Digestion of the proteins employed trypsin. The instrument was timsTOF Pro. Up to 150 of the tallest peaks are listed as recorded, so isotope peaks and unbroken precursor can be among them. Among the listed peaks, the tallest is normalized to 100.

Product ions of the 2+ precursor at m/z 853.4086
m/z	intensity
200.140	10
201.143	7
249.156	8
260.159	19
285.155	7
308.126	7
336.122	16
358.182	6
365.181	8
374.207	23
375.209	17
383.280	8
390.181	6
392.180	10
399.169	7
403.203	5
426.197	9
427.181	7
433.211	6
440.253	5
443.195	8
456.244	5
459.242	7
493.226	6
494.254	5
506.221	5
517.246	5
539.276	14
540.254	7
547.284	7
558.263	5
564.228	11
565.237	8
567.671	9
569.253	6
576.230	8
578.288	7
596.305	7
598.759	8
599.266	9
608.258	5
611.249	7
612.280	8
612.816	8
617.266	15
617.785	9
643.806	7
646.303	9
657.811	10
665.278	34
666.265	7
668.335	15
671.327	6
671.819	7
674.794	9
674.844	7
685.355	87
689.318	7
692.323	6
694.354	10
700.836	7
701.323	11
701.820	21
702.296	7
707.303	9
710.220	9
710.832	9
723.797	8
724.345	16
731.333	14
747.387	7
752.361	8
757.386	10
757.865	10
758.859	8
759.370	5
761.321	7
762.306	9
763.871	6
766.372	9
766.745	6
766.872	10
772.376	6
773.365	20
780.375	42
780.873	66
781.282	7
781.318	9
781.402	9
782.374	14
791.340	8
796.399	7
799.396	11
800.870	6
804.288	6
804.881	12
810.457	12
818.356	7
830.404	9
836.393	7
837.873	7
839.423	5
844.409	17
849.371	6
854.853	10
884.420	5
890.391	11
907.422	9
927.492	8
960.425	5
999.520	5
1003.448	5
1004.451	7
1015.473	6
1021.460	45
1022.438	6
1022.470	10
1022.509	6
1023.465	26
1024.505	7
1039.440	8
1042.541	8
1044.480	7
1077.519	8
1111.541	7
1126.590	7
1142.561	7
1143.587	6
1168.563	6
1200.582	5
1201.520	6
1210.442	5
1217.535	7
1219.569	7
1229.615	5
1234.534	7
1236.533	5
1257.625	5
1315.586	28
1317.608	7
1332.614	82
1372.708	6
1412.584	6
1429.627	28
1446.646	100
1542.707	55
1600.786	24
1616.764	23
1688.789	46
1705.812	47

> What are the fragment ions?
y3 = 260.159, int NLG = 285.155, a3 = 308.126, b3 = 336.122, y4 = 374.207, int DYL = 392.180, int NPDV = 426.197, y5-NH3 = 456.244, int YLDT = 493.226, b5 = 564.228, b5 isotope = 565.237, int PDVNLG = 596.305, b11-H2O++ = 608.258, b11++ = 617.266, b12-H2O++ = 657.811, b6 = 665.278, y7-NH3 = 668.335, y7 = 685.355, b7-H2O = 761.321, b7-NH3 = 762.306, b14++ = 780.375, b14++ isotope = 780.873, y8-NH3 = 782.374, y8 = 799.396, prec-H2O++ = 844.409, b8-NH3 = 890.391, b8 = 907.422, y9 = 927.492, b9-H2O = 1003.448, b9-NH3 = 1004.451, b9 = 1021.460, b9 isotope = 1022.470, y10-NH3 = 1024.505, y11 = 1142.561, y12 = 1257.625, b12-NH3 = 1315.586, b12 = 1332.614, b13-NH3 = 1429.627, b13 = 1446.646, b14-NH3 = 1542.707, b15 = 1616.764, prec = 1705.812

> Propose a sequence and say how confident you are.
GDYLDTNKNPDVNLGA
Certainty: confident
Next best: -

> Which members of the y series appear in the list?
y3, y4, y7, y8, y9, y11 and y12.

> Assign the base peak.
The signal at m/z 1446.646 corresponds to b13, namely the first 13 residues (GDYLDTNKNPDVN), charge 1+.

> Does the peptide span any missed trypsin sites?
Missed cleavage count: 1; located after K8.